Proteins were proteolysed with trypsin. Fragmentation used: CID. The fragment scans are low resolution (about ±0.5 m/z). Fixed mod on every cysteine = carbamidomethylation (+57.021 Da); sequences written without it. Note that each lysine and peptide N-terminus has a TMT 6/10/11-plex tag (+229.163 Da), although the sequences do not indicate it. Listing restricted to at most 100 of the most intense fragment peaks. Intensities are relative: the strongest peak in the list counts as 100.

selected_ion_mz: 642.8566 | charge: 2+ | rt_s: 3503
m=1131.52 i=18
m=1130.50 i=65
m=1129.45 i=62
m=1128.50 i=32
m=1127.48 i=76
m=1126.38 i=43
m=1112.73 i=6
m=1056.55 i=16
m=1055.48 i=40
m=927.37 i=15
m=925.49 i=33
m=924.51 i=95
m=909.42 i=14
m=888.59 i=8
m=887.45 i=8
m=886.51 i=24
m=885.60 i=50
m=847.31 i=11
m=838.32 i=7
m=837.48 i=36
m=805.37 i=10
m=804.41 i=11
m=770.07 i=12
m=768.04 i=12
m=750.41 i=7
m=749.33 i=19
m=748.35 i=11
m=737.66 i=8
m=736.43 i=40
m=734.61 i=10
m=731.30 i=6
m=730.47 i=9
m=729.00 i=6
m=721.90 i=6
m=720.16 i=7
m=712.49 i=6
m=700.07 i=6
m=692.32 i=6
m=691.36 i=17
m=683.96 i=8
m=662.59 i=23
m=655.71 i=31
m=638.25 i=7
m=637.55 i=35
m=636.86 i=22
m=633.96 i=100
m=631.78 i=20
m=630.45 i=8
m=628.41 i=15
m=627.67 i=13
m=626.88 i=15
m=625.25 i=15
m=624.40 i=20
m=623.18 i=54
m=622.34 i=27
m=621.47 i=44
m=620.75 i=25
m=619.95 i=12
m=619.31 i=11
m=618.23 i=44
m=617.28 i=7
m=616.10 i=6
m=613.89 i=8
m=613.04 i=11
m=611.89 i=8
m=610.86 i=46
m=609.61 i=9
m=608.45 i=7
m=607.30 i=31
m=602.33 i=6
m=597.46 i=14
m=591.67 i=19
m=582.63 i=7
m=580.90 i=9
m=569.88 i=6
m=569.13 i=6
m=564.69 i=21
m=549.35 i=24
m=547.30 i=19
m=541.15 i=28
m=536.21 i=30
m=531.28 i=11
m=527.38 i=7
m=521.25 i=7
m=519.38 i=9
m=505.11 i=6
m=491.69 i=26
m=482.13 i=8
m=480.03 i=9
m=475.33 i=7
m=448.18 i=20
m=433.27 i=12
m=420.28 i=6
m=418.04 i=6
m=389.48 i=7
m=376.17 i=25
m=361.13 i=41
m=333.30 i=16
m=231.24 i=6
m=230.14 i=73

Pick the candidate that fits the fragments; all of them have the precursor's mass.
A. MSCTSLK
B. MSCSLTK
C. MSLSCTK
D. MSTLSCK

Option D.

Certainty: 99%
Assigned peaks:
m/z 361.13: b(1)
m/z 376.17: y(1)
m/z 420.28: a(2)
m/z 448.18: b(2)
m/z 521.25: a(3)
m/z 531.28: b(3)-H2O
m/z 536.21: y(2)
m/z 549.35: b(3)
m/z 623.18: y(3)
m/z 633.96: parent-H2O²⁺
m/z 736.43: y(4)
m/z 749.33: b(5)
m/z 750.41: b(5)+i
m/z 837.48: y(5)
m/z 838.32: y(5)+i
m/z 909.42: b(6)
m/z 924.51: y(6)
m/z 925.49: y(6)+i